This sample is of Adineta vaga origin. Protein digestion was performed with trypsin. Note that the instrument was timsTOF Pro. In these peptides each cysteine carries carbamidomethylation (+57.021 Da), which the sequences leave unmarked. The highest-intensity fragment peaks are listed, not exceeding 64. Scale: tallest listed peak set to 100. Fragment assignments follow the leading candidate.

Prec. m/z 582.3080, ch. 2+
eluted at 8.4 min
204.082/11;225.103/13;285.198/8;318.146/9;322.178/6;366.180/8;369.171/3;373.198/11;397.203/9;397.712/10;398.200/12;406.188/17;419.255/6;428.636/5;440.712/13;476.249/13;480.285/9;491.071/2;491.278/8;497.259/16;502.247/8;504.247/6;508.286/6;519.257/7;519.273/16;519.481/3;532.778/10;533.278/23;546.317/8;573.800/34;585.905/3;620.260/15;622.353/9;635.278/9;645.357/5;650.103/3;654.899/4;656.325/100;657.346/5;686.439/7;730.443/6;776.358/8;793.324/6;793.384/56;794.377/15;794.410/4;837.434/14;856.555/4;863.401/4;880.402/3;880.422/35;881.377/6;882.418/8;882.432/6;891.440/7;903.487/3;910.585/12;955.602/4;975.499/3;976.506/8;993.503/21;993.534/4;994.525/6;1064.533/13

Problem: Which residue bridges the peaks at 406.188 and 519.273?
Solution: Observed difference: 113.085. Matching residue: leucine or isoleucine (L/I). Residue mass: 113.084.

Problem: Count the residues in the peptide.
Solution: Number of residues: 10.

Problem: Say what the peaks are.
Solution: 406.188 y3 +CAR, 519.273 y4 +L, 656.325 y5 +H, 793.384 y6 +H, 397.203 y6++, 880.422 y7 +S, 440.712 y7++, 993.503 y8 +L, 497.259 y8++, 1064.533 y9 +A, 532.778 y9++, 508.286 b5, 645.357 b6 +H, 502.247 y4-NH3, 776.358 y6-NH3, 863.401 y7-NH3, 975.499 y8-H2O, 573.800 precursor-NH3++

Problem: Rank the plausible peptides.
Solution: VALSHHLCAR
Confidence in the match: very high

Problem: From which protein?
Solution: Clu domain-containing protein (EDS130_LOCUS26456, A0A814XXE4, Adineta ricciae), residues 1841 to 1850; number of other genes with the same peptide: 21.

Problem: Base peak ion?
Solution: Ion y5 is the peak at m/z 656.325: the last 5 residues (HLCAR), charge 1+.

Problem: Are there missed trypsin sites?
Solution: Missed sites: 0.